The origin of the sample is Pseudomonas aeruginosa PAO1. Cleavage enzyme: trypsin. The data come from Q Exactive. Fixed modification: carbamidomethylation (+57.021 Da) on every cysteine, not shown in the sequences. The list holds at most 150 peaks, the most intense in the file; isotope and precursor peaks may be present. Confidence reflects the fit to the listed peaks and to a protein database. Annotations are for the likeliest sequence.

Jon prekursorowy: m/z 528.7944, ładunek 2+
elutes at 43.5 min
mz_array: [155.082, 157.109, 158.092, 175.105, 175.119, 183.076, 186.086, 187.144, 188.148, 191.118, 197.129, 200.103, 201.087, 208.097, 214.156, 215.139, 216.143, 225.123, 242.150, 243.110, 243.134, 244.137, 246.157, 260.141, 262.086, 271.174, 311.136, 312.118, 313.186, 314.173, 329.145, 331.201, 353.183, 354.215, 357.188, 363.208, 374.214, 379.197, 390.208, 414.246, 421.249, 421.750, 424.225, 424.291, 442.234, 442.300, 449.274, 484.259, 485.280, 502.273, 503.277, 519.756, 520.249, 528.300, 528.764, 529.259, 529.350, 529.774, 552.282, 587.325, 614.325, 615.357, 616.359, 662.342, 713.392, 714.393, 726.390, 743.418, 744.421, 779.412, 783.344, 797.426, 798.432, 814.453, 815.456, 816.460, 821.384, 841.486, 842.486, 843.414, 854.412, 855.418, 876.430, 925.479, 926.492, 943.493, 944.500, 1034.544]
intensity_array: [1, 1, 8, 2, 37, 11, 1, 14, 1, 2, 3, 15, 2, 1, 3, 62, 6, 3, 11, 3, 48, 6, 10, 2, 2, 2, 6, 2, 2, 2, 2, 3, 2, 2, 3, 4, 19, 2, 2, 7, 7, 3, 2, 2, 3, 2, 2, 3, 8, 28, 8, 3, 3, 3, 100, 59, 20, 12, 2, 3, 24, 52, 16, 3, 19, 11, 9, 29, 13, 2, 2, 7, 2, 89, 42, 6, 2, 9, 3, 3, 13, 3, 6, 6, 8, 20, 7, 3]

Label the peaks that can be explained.
175.119 [y1 +R], 246.157 [y2 +A], 374.214 [y3 +Q], 502.273 [y4 +Q], 615.357 [y5 +L], 743.418 [y6 +Q], 814.453 [y7 +A], 943.493 [y8 +E], 243.134 [b2 +LE], 314.173 [b3 +A], 442.234 [b4 +Q], 157.109 [y1-H2O], 158.092 [y1-NH3], 357.188 [y3-NH3], 484.259 [y4-H2O], 726.390 [y6-NH3], 797.426 [y7-NH3], 925.479 [y8-H2O], 225.123 [b2-H2O], 215.139 [a2], 183.076 [int. EA-H2O], 200.103 [int. AQ], 201.087 [int. EA], 214.156 [int. QL-CO], 242.150 [int. QL], 311.136 [int. EAQ-H2O], 313.186 [int. AQL], 329.145 [int. EAQ], 216.143 [a2 isotope], 244.137 [b2 isotope], 503.277 [y4 isotope], 616.359 [y5 isotope], 744.421 [y6 isotope], 798.432 [y7-NH3 isotope], 815.456 [y7 isotope], 816.460 [y7 2nd isotope], 944.500 [y8 isotope]

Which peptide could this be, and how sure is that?
LEAQLQQAR - high

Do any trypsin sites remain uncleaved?
No.